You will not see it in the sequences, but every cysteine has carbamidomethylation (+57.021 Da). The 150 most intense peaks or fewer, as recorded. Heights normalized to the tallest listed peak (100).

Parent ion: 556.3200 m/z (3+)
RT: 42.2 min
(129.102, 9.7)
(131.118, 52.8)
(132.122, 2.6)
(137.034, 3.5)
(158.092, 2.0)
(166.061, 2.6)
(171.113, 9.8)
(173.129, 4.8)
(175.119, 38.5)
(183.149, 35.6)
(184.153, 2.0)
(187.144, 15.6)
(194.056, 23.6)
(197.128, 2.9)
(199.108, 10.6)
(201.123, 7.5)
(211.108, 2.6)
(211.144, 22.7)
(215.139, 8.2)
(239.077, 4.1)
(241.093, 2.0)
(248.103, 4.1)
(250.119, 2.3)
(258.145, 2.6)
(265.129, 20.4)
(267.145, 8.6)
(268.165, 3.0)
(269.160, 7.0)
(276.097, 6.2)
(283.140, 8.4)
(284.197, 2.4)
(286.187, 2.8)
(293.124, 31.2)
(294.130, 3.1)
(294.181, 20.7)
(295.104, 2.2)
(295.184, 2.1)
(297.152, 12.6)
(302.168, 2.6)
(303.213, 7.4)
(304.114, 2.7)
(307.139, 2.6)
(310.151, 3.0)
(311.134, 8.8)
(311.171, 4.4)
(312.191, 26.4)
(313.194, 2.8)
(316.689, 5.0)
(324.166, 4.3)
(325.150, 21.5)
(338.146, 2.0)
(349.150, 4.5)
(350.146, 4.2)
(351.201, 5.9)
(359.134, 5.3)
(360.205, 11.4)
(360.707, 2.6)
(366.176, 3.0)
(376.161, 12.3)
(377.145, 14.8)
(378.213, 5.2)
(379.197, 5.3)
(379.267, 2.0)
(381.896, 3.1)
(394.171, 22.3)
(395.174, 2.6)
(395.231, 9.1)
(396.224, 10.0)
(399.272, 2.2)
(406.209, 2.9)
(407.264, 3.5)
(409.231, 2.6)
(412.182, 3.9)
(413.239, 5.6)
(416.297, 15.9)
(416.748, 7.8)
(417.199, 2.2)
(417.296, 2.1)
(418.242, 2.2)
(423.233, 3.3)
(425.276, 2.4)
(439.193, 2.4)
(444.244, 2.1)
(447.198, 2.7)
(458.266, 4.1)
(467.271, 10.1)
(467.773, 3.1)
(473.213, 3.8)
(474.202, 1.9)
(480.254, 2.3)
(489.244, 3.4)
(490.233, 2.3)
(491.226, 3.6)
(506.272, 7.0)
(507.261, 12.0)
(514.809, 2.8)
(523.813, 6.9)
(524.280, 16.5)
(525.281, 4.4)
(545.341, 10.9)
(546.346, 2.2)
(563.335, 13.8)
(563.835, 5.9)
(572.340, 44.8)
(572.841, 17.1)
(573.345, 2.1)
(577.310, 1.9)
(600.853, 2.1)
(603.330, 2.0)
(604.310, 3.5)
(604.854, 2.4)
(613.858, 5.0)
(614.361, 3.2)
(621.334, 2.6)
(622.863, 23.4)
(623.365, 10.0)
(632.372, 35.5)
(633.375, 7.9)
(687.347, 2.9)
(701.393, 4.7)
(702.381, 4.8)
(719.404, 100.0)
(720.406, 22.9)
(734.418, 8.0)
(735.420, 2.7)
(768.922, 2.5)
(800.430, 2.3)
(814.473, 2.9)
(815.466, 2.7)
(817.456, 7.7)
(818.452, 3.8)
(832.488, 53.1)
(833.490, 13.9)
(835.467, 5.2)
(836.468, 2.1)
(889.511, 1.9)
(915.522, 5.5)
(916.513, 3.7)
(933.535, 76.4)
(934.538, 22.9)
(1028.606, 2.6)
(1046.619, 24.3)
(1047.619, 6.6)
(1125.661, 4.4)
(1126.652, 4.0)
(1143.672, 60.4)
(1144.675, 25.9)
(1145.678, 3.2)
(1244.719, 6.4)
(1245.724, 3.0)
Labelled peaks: -
Suggested sequence: no peptide assigned
Measured neutral mass: 1665.938 Da

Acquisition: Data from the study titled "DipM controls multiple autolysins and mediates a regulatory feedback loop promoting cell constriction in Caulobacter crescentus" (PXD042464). The analysed material came from Caulobacter vibrioides. Recorded for this sample: strain: NA1000 derivative; material: cells; extract: anti-FLAG co-immunoprecipitation after formaldehyde crosslinking. Digestion was done with trypsin. Peptides were fragmented with HCD and the spectra were recorded on Q Exactive Plus.